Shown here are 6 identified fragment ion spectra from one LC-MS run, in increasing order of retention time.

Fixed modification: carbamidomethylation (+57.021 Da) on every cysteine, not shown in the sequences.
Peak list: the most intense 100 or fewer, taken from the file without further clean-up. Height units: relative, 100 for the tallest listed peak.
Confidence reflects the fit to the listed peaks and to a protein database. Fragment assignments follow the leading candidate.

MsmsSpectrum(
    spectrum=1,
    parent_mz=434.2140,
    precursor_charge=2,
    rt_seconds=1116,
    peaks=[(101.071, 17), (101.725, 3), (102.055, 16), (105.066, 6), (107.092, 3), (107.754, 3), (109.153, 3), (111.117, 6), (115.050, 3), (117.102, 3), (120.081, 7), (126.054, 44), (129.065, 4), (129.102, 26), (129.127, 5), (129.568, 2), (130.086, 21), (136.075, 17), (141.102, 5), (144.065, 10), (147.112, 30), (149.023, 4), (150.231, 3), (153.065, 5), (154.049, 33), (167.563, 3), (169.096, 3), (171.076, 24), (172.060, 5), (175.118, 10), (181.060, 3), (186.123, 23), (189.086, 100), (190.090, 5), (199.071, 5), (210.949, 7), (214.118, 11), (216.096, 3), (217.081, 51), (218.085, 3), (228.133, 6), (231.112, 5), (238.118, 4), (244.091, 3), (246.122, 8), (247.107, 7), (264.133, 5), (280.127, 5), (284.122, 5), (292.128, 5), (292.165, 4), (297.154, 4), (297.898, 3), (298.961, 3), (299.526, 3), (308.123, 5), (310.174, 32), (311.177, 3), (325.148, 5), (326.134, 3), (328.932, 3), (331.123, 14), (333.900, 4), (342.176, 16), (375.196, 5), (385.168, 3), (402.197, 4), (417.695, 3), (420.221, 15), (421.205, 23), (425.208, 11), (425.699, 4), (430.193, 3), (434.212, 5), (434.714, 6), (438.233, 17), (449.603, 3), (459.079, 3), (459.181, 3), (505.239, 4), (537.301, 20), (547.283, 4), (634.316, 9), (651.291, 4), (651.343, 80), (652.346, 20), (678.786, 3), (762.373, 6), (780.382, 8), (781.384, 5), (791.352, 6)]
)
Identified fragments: 147.112 y1 +K; 310.174 y2 +Y; 438.233 y3 +Q; 537.301 y4 +V; 651.343 y5 +N; 780.382 y6 +E; 217.081 b2 +SE; 331.123 b3 +N; 430.193 b4 +V; 129.102 y1-H2O; 130.086 y1-NH3; 292.165 y2-H2O; 420.221 y3-H2O; 421.205 y3-NH3; 634.316 y5-NH3; 762.373 y6-H2O; 199.071 b2-H2O; 189.086 a2; 402.197 a4; 425.208 precursor-H2O(2+); 425.699 precursor-NH3(2+); 434.212 precursor(2+); 186.123 int(NV-CO); 214.118 int(NV); 216.096 int(EN-CO); 228.133 int(VQ); 244.091 int(EN); 264.133 int(QY-CO); 292.128 int(QY); 342.176 int(NVQ); 505.239 int(NVQY); 101.071 immonium Q; 102.055 immonium E; 136.075 immonium Y; 190.090 a2+i; 218.085 b2+i; 311.177 y2+i; 434.714 precursor(2+)+i; 652.346 y5+i; 781.384 y6+i
First choice: SENVQYK - confident
Protein: Dihydrolipoyl dehydrogenase (bma-dld-1, A0A0H5SDW3); Location: 417-423

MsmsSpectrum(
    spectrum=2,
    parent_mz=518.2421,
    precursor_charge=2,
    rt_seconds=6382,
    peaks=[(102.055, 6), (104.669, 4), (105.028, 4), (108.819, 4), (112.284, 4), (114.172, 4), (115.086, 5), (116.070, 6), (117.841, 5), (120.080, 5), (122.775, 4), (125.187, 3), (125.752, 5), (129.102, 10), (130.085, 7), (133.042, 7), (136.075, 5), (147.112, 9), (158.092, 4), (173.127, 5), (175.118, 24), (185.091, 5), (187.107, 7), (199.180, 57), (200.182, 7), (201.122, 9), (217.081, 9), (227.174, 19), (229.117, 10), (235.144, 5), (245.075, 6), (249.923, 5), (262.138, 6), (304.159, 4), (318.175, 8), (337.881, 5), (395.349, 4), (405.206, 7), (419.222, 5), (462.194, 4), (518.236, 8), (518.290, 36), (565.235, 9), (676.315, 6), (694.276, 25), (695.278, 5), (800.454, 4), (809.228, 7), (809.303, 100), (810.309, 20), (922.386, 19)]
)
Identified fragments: 175.118 y1 +R; 304.159 y2 +E; 405.206 y3 +T; 565.235 y4 +C; 694.276 y5 +E; 809.303 y6 +D; 922.386 y7 +L; 227.174 b2 +LL; 158.092 y1-NH3; 199.180 a2; 518.236 precursor(2+); 201.122 int(LD-CO); 217.081 int(DE-CO); 229.117 int(LD); 245.075 int(DE); 102.055 immonium E; 133.042 immonium C(cam); 200.182 a2+i; 695.278 y5+i; 810.309 y6+i
First choice: LLDECTER - confident
Protein: Cytochrome b-c1 complex subunit 6 (Bm6047, A0A0H5SHJ5); Location: 41-48

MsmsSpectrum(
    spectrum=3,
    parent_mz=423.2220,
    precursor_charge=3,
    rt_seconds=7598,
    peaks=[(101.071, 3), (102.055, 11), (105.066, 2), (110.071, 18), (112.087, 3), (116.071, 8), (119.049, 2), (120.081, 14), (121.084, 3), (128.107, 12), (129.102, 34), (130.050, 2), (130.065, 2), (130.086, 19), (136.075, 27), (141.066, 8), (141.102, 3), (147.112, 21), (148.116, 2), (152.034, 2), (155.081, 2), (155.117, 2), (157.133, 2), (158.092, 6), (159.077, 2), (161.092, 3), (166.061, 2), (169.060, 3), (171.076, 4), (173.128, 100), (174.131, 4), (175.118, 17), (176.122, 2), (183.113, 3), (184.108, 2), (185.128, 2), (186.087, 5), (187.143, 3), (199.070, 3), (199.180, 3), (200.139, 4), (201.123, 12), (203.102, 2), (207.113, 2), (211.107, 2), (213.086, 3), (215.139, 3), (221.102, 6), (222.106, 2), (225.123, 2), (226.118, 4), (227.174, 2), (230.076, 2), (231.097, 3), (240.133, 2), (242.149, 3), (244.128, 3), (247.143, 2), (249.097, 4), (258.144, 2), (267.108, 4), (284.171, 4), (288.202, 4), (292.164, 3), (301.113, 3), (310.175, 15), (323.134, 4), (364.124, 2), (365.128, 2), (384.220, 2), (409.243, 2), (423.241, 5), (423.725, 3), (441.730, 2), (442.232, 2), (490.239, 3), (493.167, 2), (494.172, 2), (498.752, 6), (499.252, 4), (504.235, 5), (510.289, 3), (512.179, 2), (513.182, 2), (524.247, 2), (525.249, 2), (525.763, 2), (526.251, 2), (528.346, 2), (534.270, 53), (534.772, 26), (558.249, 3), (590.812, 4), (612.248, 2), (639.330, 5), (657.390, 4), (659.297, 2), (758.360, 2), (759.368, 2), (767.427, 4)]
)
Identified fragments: 147.112 y1 +K; 310.175 y2 +Y; 409.243 y3 +V; 510.289 y4 +T; 639.330 y5 +E; 767.427 y6 +K; 384.220 y6(2+); 441.730 y7(2+) +D; 498.752 y8(2+) +N; 534.270 y9(2+) +A; 590.812 y10(2+) +I; 201.123 b2 +SI; 758.360 b7; 129.102 y1-H2O; 130.086 y1-NH3; 292.164 y2-H2O; 490.239 y8-NH3(2+); 183.113 b2-H2O; 173.128 a2; 157.133 int(IA-CO); 158.092 int(AN-CO); 185.128 int(IA); 186.087 int(AN); 203.102 int(ET-CO); 213.086 int(ET-H2O); 230.076 int(ND); 231.097 int(ET); 240.133 int(KE-H2O); 244.128 int(DK); 258.144 int(KE); 301.113 int(AND); 102.055 immonium E; 136.075 immonium Y; 148.116 y1+i; 174.131 a2+i; 442.232 y7(2+)+i; 499.252 y8(2+)+i; 534.772 y9(2+)+i; 759.368 b7+i
First choice: SIANDKETVYK - confident
Protein: BMA-LMN-1, isoform c (Bma-lmn-1, A0A1I9G628); Location: 504-514

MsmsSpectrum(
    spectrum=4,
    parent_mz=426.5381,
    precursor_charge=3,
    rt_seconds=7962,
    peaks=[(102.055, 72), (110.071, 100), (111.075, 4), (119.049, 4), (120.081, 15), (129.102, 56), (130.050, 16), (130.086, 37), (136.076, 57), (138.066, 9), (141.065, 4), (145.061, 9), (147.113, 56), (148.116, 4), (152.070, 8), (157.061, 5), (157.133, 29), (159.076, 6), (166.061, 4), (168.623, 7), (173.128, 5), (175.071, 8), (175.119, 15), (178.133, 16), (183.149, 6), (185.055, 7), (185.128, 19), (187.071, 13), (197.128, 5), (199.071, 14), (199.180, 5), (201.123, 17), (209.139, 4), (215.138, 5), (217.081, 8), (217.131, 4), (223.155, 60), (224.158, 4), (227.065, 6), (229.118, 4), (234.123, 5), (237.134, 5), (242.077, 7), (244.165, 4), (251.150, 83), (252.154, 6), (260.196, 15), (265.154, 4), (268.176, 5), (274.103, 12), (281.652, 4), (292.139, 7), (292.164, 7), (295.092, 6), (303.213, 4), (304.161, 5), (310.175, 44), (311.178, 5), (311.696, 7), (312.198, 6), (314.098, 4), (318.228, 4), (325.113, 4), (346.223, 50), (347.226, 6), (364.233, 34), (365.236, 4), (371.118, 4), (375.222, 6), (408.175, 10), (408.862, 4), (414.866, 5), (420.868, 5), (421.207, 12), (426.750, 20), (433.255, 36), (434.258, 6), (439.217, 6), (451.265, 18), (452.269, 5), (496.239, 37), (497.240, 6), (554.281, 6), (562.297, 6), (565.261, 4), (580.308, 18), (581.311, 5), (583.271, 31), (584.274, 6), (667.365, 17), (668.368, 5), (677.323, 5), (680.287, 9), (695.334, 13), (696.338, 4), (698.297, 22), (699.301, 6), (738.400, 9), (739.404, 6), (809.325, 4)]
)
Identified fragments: 147.113 y1 +K; 310.175 y2 +Y; 439.217 y3 +E; 496.239 y4 +G; 583.271 y5 +S; 292.139 y5(2+); 698.297 y6 +D; 251.150 b2 +HL; 364.233 b3 +I; 451.265 b4 +S; 580.308 b5 +E; 695.334 b6 +D; 129.102 y1-H2O; 130.086 y1-NH3; 292.164 y2-H2O; 421.207 y3-H2O; 565.261 y5-H2O; 680.287 y6-H2O; 809.325 y7-H2O; 346.223 b3-H2O; 433.255 b4-H2O; 217.131 b4-H2O(2+); 562.297 b5-H2O; 281.652 b5-H2O(2+); 677.323 b6-H2O; 223.155 a2; 145.061 int(SG); 159.076 int(GE-CO); 173.128 int(IS-CO); 187.071 int(GE); 199.071 int(SE-H2O); 201.123 int(IS); 217.081 int(SE); 274.103 int(SGE); 102.055 immonium E; 110.071 immonium H; 136.076 immonium Y; 111.075 immonium H+i; 148.116 y1+i; 224.158 a2+i; 252.154 b2+i; 311.178 y2+i; 347.226 b3-H2O+i; 365.236 b3+i; 434.258 b4-H2O+i; 452.269 b4+i; 497.240 y4+i; 581.311 b5+i; 584.274 y5+i; 696.338 b6+i; 699.301 y6+i
First choice: HLISEDSGEYK - confident
Protein: Prion-like-, putative (Bma-ketn-1, A0A4E9FQM8); Location: 3726-3736

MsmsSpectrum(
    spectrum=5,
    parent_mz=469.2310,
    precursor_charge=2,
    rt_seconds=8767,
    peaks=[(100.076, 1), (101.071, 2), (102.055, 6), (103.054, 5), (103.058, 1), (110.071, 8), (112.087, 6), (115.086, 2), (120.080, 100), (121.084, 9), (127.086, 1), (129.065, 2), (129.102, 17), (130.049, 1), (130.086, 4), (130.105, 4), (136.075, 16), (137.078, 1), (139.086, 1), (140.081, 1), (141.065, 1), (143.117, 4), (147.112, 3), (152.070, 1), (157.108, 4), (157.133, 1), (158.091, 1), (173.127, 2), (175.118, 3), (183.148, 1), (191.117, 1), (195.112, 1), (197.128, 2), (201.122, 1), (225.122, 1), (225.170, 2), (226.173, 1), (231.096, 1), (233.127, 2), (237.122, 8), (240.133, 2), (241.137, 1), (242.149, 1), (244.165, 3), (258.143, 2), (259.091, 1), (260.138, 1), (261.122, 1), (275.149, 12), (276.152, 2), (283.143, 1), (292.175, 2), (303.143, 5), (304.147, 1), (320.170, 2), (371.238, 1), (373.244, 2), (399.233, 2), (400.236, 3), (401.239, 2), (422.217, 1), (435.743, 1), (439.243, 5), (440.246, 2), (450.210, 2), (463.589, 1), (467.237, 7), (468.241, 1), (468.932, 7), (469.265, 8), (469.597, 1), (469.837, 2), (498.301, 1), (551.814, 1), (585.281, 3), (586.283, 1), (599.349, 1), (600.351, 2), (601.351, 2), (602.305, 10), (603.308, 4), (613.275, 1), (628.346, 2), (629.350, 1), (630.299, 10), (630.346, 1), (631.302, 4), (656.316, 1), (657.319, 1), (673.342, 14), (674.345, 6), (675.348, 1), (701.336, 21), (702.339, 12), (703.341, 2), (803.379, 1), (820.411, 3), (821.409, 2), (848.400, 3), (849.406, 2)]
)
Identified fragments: 237.122 y2 +FA; 320.170 b2 +RY; 467.237 b3 +F; 630.299 b4 +Y; 701.336 b5 +A; 848.400 b6 +F; 303.143 b2-NH3; 450.210 b3-NH3; 613.275 b4-NH3; 292.175 a2; 439.243 a3; 602.305 a4; 673.342 a5; 820.411 a6; 112.087 immonium R-NH3; 120.080 immonium F; 136.075 immonium Y; 121.084 immonium F+i; 137.078 immonium Y+i; 304.147 b2-NH3+i; 440.246 a3+i; 468.241 b3+i; 603.308 a4+i; 631.302 b4+i; 674.345 a5+i; 675.348 a5+2i; 702.339 b5+i; 703.341 b5+2i; 821.409 a6+i; 849.406 b6+i
First choice: RYFYAFA - confident

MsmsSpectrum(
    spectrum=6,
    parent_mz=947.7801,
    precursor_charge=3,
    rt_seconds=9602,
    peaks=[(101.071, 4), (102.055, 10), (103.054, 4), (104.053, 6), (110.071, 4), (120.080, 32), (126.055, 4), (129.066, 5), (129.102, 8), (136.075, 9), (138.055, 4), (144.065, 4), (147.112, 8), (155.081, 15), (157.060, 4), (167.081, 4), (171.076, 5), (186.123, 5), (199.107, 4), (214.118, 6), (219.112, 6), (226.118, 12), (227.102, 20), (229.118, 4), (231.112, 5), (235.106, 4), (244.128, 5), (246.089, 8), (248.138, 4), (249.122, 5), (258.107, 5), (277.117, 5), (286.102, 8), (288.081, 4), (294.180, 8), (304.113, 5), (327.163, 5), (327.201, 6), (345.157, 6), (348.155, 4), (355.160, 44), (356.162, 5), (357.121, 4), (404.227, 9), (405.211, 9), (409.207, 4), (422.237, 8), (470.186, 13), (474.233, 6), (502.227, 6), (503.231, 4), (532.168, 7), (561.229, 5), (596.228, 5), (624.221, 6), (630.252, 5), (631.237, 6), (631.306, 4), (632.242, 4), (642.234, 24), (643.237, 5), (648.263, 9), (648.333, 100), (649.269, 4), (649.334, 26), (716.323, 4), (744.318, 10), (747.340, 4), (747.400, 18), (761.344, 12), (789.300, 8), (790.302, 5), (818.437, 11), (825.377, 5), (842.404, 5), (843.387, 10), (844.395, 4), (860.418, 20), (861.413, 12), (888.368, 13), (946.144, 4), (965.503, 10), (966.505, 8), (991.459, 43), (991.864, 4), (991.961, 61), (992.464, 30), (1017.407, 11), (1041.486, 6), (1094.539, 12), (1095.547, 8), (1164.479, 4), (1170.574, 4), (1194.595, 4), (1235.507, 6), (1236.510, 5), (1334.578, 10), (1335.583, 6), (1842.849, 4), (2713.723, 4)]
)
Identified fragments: 147.112 y1 +K; 294.180 y2 +F; 422.237 y3 +Q; 648.333 y5 +PE; 747.400 y6 +V; 818.437 y7 +A; 965.503 y8 +F; 1094.539 y9 +E; 991.459 y18(2+); 304.113 b3 +SSE; 648.263 b6 +MNV; 761.344 b7 +L; 860.418 b8 +V; 129.102 y1-H2O; 404.227 y3-H2O; 405.211 y3-NH3; 631.306 y5-NH3; 157.060 b2-H2O; 286.102 b3-H2O; 532.168 b5-NH3; 630.252 b6-H2O; 631.237 b6-NH3; 744.318 b7-NH3; 842.404 b8-H2O; 843.387 b8-NH3; 129.066 int(GA); 155.081 int(PG); 186.123 int(NV-CO); 199.107 int(PE-CO); 214.118 int(NV); 219.112 int(FA); 226.118 int(PGA); 227.102 int(PE); 229.118 int(VE); 246.089 int(MN); 249.122 int(EF-CO); 258.107 int(EQ); 277.117 int(EF); 288.081 int(DGD); 327.201 int(NVL); 345.157 int(MNV); 348.155 int(EFA); 355.160 int(PEQ); 470.186 int(PGAED); 502.227 int(PEQF); 101.071 immonium Q; 102.055 immonium E; 104.053 immonium M; 120.080 immonium F; 356.162 int(PEQ)+i; 503.231 int(PEQF)+i; 632.242 b6-NH3+i; 649.269 b6+i; 649.334 y5+i; 844.395 b8-NH3+i; 966.505 y8+i; 991.961 y18(2+)+i; 992.464 y18(2+)+2i; 1095.547 y9+i
First choice: SSEMNVLVPGAEDGDFVEFAVPEQFK - confident

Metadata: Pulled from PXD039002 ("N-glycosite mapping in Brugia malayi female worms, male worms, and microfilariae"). The sample was obtained from Brugia malayi. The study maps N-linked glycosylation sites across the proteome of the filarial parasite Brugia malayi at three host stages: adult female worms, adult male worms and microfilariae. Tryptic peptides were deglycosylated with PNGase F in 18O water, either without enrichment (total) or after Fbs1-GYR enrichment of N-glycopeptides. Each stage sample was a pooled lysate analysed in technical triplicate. Sample details: material: whole worms; time: adult male; treatment: PNGase F deglycosylation in 18O water; extract: total tryptic peptides (no enrichment). enzyme=trypsin. Source instrument: Q Exactive.